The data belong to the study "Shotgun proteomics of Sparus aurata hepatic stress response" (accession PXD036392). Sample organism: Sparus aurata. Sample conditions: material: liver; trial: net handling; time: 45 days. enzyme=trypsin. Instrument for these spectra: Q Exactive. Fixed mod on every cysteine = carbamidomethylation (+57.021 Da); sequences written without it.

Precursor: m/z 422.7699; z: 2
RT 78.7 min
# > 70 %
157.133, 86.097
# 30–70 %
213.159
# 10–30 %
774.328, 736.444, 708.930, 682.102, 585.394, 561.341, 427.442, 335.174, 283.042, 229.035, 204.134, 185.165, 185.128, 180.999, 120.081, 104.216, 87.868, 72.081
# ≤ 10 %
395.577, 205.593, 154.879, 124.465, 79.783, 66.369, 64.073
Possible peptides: {"ALVLIMGK": "99%"}
Theoretical neutral mass: 843.5252 Da; Mass error: +0.1 ppm; Share of listed intensity explained: 61%; From protein: Profilin (PFN2, A0A671ULP2); Position in protein: 108-115; Species: Sparus aurata; Residues whose order the peaks leave open: A1-L2, G7-K8
Explained peaks: 72.08 immonium V, 86.10 immonium L/I, 157.13 a2, 185.13 b2, 185.17 internal LV-CO, 204.13 y2, 213.16 internal LV, 335.17 y3, 561.34 y5